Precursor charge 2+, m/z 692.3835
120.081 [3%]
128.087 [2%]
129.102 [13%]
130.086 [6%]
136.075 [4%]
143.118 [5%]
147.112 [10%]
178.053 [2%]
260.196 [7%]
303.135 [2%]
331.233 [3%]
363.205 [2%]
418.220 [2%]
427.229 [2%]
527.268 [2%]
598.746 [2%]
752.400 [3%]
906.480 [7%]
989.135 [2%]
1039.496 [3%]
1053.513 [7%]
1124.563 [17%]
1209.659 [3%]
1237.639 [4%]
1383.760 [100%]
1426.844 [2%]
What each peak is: y1-H2O (129.102), y1-NH3 (130.086), y1 (147.112), y2 (260.196), y3 (331.233), b7-H2O^2 (418.220), b7^2 (427.229), b9^2 (527.268), b6 (752.400), b8-H2O (906.480), b9 (1053.513), b10 (1124.563), y11-H2O (1209.659), b11 (1237.639), parent (1383.760)
Call: RPQAE[+57.0215]LTAEALK
Reliability: outside chance, 30%
Close rivals: [+57.0215]-RPQAELTAEALK (outside chance, 5%)
These differ only in where the modification sits.
Measured neutral mass: 1382.752 Da

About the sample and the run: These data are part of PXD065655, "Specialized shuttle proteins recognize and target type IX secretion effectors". Species sampled: Flavobacterium johnsoniae. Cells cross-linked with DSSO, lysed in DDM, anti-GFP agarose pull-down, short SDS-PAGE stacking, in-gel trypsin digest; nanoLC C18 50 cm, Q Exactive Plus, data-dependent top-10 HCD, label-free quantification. The sample: strain: CJ1827 (streptomycin-resistant derivative of ATCC 17061); material: cell lysate; medium: Casitone Yeast Extract (CYE); extract: anti-GFP co-immunoprecipitation after DSSO cross-linking. Protease: trypsin. Tandem mass spectra were obtained on Q Exactive Plus. Fragment m/z values are singly charged equivalents where a charge could be assigned, and as recorded otherwise.